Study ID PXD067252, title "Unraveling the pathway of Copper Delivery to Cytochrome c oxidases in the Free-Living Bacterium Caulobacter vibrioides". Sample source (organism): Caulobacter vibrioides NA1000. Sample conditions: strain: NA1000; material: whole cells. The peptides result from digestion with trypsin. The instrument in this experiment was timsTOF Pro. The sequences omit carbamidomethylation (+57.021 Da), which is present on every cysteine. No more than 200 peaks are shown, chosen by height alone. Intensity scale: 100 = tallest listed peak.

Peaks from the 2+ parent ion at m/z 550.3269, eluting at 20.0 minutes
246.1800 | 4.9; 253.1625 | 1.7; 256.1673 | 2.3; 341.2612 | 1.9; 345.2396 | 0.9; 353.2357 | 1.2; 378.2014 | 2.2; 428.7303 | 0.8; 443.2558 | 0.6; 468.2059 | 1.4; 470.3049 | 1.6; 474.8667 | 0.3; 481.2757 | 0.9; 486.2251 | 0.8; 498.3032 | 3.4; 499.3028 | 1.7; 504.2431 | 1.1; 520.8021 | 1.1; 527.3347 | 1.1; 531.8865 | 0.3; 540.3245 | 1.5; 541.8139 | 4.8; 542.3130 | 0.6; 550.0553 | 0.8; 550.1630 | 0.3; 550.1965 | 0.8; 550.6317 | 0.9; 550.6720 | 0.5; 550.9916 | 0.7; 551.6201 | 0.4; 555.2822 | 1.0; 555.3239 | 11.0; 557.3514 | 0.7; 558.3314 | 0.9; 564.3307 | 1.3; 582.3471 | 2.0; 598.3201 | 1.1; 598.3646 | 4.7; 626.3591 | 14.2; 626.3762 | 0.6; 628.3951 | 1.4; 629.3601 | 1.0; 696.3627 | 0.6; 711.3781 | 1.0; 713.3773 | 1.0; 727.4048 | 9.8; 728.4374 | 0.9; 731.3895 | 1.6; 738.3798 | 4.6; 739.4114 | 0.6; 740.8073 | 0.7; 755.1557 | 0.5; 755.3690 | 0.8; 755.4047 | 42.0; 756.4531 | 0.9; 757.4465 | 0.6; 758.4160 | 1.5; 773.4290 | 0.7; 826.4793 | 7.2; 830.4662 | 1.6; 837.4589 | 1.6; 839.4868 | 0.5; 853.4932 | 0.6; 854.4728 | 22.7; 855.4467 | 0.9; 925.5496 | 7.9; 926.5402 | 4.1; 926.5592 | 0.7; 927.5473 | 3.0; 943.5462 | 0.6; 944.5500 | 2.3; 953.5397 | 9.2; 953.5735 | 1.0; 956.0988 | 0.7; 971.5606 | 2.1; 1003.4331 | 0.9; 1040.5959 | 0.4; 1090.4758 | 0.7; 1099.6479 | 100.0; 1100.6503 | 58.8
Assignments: 246.1800 is y2 | 731.3895 is y7 | 830.4662 is y8 | 943.5462 is y9 | 498.3032 is b4 | 555.3239 is b5 | 626.3591 is b6 | 755.4047 is b7 | 378.2014 is b7^2 | 854.4728 is b8 | 953.5397 is b9 | 713.3773 is y7-H2O | 253.1625 is b2-NH3 | 481.2757 is b4-NH3 | 738.3798 is b7-NH3 | 341.2612 is a3 | 470.3049 is a4 | 598.3646 is a6 | 727.4048 is a7 | 826.4793 is a8 | 925.5496 is a9 | 541.8139 is precursor-NH3^2 | 1099.6479 is precursor | 499.3028 is b4 M+1 | 542.3130 is precursor-NH3^2 M+1 | 926.5592 is a9 M+1 | 1100.6503 is precursor M+1
Putative peptide: RIVEGAEVVK
Confidence: secure, 99%
Modifications: none
Elemental formula: C48H86N14O15
Bond coverage: 9 of 9
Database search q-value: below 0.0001
Species: Caulobacter vibrioides
Order not fixed by the main ion series: none